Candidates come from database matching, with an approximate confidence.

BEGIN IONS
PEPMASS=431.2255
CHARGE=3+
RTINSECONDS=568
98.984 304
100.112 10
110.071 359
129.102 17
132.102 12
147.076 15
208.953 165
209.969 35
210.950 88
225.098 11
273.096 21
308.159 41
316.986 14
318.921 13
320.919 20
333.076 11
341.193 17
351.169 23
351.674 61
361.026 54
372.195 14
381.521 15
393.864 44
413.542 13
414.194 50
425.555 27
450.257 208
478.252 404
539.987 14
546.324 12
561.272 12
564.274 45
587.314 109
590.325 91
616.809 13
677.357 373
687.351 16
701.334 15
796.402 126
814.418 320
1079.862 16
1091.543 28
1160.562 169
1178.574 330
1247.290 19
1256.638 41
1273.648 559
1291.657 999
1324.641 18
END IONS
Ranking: {"RPSHHSQRSSL": "99%"}
Mods: none | Calculated mass: 1290.6541 Da | Precursor mass error: +0.4 ppm | Source protein: FK506-binding protein 15 (FKBP15, Q5T1M5) | Protein positions: 1153-1163 | Taxon: Homo sapiens | Measured neutral mass: 1290.655 Da | Order not fixed by the main ion series: R1-S3, Q7-S10
Assignments:
y1	132.102
y5	590.325
y6	677.357
y7	814.418
b3	341.193
b4	478.252
b5²⁺	308.159
b6²⁺	351.674
b10	1160.562
y7-H2O	796.402
a4	450.257
p	1291.657
immonium H	110.071

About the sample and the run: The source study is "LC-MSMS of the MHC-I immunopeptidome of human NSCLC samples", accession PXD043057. Sample source (organism): Homo sapiens. Recorded for this sample: material: lung tumor tissue; clinical group: non-small cell lung carcinoma; extract: MHC class I immunoprecipitation (W6/32), eluted peptides. Which protease was used? None; the peptides were measured undigested. MS/MS acquired on orbitrap.